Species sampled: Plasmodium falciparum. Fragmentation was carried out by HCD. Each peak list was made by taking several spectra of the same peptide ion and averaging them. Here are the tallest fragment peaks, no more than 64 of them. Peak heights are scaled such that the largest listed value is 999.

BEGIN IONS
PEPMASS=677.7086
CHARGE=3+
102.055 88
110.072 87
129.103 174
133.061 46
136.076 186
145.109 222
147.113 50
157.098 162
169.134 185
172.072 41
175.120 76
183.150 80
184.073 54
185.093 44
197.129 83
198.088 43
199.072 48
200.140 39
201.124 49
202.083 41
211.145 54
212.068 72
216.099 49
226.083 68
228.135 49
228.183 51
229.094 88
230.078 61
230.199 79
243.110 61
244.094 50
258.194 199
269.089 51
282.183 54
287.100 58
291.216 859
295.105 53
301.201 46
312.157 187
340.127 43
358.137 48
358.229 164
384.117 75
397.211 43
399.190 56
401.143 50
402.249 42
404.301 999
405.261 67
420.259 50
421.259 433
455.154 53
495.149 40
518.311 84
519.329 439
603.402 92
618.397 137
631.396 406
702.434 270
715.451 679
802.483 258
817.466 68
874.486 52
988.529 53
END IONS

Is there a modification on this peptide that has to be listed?
Yes, the following: an iTRAQ 4-plex tag on the N-terminus and an iTRAQ 4-plex tag on K16.

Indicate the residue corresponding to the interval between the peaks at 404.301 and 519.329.
The peaks are 115.028 apart, matching aspartate (D) with residue mass 115.027.

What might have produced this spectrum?
[+144.1021]-LYPIANGNNQSPVDIK[+144.1021] (near certain, 99%)

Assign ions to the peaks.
[(136.076, "imm(Y)"), (145.109, "intact tag"), (157.098, "internal SP-CO"), (169.134, "internal PV-CO"), (172.072, "internal NG"), (183.150, "internal PI-CO"), (185.093, "internal SP"), (197.129, "internal PV"), (198.088, "internal QS-H2O"), (211.145, "internal PI"), (216.099, "internal QS"), (229.094, "internal NN"), (230.199, "a1"), (243.110, "internal NQ"), (258.194, "b1"), (282.183, "internal PIA"), (291.216, "y1"), (312.157, "internal PVD"), (358.229, "y5²⁺"), (399.190, "internal SPVD"), (404.301, "y2"), (421.259, "b2"), (518.311, "b3"), (519.329, "y3"), (603.402, "a4"), (618.397, "y4"), (631.396, "b4"), (702.434, "b5"), (715.451, "y5"), (802.483, "y6")]

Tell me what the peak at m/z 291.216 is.
m/z 291.216 is identified as y1, representing the last residue (K), charge 1+.